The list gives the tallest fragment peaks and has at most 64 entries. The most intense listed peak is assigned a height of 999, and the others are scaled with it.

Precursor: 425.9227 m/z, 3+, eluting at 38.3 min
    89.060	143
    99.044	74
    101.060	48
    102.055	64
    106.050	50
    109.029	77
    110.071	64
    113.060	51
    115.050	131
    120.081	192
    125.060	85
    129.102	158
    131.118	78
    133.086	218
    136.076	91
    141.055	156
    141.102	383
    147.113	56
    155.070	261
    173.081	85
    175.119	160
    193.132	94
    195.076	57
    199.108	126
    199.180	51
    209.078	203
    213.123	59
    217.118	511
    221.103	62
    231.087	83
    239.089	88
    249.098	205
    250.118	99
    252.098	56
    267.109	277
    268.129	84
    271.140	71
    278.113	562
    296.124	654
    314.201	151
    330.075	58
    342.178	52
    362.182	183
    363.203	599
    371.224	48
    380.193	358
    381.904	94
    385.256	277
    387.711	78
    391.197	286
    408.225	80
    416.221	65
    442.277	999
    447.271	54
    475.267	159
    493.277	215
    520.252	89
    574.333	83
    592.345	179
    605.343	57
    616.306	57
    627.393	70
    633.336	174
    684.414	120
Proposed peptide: EHLIVK[+114.0429]GPIR 99%
Chemical formula: C57H98N18O15
Precursor mass error: +0.3 ppm
Intensity explained: 33%
Backbone bonds with an ion: 7 of 9
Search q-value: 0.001
Protein: Small ribosomal subunit protein uS10 (rps-20, Q8WQA8)
Protein positions: 45-54
Measured neutral mass: 1274.746 Da
Stretches of unproven order: E1-H2, P8-I9
Assignments: 102.055 is a(1) | 110.071 is imm. H | 175.119 is y(1) | 193.132 is y(3)^2 | 249.098 is b(2)-H2O | 267.109 is b(2) | 362.182 is b(3)-H2O | 380.193 is b(3) | 385.256 is y(3) | 442.277 is y(4) | 475.267 is b(4)-H2O | 493.277 is b(4) | 574.333 is b(5)-H2O | 592.345 is b(5) | 684.414 is y(5)

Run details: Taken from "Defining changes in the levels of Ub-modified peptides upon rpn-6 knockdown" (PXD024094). Species sampled: Caenorhabditis elegans. Experimental condition: material: whole worms; genotype: wild type; time: day 5 of adulthood; extract: diGly (K-ε-GG) peptide enrichment; treatment: rpn-6 RNAi. The digesting enzyme was trypsin. Acquisition: HCD on Q Exactive HF.